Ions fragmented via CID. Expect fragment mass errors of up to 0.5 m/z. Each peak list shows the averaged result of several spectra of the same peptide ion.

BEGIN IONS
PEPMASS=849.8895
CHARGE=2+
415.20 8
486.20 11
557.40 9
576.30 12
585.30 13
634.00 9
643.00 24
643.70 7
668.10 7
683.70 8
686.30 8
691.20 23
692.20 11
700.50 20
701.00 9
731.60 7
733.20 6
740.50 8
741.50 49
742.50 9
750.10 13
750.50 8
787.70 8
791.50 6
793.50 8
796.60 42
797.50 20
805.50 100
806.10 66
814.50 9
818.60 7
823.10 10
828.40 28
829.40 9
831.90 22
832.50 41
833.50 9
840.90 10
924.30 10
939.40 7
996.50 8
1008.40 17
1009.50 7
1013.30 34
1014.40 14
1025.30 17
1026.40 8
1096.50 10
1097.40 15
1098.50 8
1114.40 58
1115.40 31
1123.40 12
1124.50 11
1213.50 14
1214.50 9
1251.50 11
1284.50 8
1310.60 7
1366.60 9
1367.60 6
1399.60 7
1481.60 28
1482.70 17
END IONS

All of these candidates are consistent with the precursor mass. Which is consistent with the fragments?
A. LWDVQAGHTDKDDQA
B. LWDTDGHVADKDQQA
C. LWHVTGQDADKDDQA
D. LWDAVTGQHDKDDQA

(D)
For the b and y ions, the match counts are 16 for A, 10 for B, 13 for C and 24 for D.

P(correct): 99%
Fragment ions:
| m/z | ion |
|---|---|
| 805.50 | b14++ |
| 1114.40 | y10 |
| 741.50 | b13++ |
| 1013.30 | y9 |
| 1115.40 | y10 isotope |
| 1481.60 | b13 |
| 828.40 | y7 |
| 643.00 | y12++ |
| 691.20 | y6 |
| 700.50 | y13++ |
| 1482.70 | b13 isotope |
| 1008.40 | b9 |
| 1097.40 | y10-NH3 |
| 1014.40 | y9 isotope |
| 1213.50 | y11 |
| 585.30 | b5 |
| 576.30 | y5 |
| 1123.40 | b10 |
| 486.20 | b4 |
| 1124.50 | b10 isotope |
| 1251.50 | b11 |
| 692.20 | y6 isotope |
| 840.90 | precursor-H2O++ |
| 1366.60 | b12 |
| 829.40 | y7 isotope |
| 1214.50 | y11 isotope |
| 415.20 | b3 |
| 1098.50 | y10-NH3 isotope |
| 793.50 | y14++ |
| 1284.50 | y12 |
| 686.30 | b6 |
| 683.70 | b12++ |
| 1009.50 | b9 isotope |
| 939.40 | y8-NH3 |
| 1399.60 | y13 |
| 1367.60 | b12 isotope |